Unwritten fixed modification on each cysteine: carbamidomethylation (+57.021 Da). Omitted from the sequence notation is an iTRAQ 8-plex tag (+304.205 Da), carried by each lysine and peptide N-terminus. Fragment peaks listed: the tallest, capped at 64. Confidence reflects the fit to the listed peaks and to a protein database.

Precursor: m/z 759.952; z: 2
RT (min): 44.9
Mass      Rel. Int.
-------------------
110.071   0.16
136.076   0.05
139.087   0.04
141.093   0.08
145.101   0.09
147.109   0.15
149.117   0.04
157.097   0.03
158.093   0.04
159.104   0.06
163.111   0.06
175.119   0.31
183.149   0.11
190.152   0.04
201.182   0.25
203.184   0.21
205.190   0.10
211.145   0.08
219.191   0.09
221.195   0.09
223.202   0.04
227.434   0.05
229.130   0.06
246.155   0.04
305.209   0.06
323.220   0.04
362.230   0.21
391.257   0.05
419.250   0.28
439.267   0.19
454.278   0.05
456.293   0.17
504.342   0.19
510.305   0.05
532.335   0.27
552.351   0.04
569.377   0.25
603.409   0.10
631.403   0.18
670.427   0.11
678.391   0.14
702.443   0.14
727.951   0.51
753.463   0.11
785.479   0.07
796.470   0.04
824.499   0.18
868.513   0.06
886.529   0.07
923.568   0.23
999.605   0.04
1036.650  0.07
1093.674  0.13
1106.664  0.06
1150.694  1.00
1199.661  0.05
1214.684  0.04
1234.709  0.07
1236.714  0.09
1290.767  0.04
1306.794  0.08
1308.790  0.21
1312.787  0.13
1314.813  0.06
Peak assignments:
* 175.119 = y(1) +R
* 246.155 = y(2) +A
* 456.293 = y(4) +PI
* 569.377 = y(5) +L
* 670.427 = y(6) +T
* 362.230 = b(1) +G
* 419.250 = b(2) +G
* 532.335 = b(3) +I
* 631.403 = b(4) +V
* 702.443 = b(5) +A
* 158.093 = y(1)-NH3
* 229.130 = y(2)-NH3
* 439.267 = y(4)-NH3
* 552.351 = y(5)-NH3
* 753.463 = y(7)-CH4SO
* 824.499 = y(8)-CH4SO
* 923.568 = y(9)-CH4SO
* 1036.650 = y(10)-CH4SO
* 1093.674 = y(11)-CH4SO
* 785.479 = b(6)-CH4SO
* 886.529 = b(7)-CH4SO
* 999.605 = b(8)-CH4SO
* 391.257 = a(2)
* 504.342 = a(3)
* 603.409 = a(4)
* 727.951 = p-CH4SO 2+
* 305.209 = cleaved tag
First choice: GGIVAM[Oxidation]TLPIAR - 0.99
Calculated monoisotopic mass: 1517.8906 Da; Share of listed intensity explained: 50%; Backbone bonds with an ion: 10 of 11; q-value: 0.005; Protein match: 3-hydroxyacyl-CoA dehydrogenase type-2 (HSD17B10, A0A452F0G2); Taxon: Capra hircus; Precursor neutral mass: 1517.889 Da

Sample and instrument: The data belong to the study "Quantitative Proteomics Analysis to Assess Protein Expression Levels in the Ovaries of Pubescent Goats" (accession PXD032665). The sample under study is from Capra hircus. Sample details: strain: Anhui white goat; material: ovary; itraq mix: prepubertal and pubertal ovaries. Protein digestion was performed with trypsin. Acquisition instrument: Q Exactive HF.